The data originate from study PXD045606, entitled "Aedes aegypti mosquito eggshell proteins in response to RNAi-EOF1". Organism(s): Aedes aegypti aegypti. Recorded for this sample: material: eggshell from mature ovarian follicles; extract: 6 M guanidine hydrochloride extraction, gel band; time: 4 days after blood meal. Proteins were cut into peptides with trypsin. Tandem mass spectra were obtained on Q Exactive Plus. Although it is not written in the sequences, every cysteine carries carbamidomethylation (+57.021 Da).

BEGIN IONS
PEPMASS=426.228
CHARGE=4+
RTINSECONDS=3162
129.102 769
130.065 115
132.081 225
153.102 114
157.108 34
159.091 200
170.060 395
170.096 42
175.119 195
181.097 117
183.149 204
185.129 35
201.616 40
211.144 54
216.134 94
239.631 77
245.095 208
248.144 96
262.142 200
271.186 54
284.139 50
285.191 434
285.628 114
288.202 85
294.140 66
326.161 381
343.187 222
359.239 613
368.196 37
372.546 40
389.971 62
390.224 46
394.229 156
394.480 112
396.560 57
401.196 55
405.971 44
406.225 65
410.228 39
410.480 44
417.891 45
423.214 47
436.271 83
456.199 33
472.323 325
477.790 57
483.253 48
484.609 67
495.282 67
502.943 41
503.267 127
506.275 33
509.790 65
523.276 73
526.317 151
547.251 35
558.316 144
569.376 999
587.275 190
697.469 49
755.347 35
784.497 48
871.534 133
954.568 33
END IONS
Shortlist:
1) WRPM[+15.9949]PM[+15.9949]SSKPIAIR [very high]
Modifications: oxidation on M4 and oxidation on M6; Intensity explained: 62%; Cleavages seen: 11 of 13; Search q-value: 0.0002
Peaks accounted for:
y5: 569.376
y3: 359.239
y5++: 285.191
b2-NH3: 326.161
y4: 472.323
b2: 343.187
int PM[+15.9949]: 245.095
int PI-CO: 183.149
imm. W: 159.091
y1: 175.119
b4: 587.275
y10-CH4SO++: 526.317
y10++: 558.316
y8: 871.534
b4-NH3++: 285.628
int SK: 216.134
y2: 288.202
y8++: 436.271
b4-CH4SO: 523.276
b4++: 294.140
y9++: 509.790
y9-CH4SO++: 477.790
int RPM[+15.9949]: 401.196
int PI: 211.144
y6: 697.469
y7: 784.497
b3-NH3: 423.214
prec-CH4SO++++ isotope: 410.480
y10+++: 372.546
prec-CH4SO++++: 410.228
int IA: 185.129
int PM[+15.9949]SSK: 547.251
y1-H2O: 157.108
y9-CH4SO: 954.568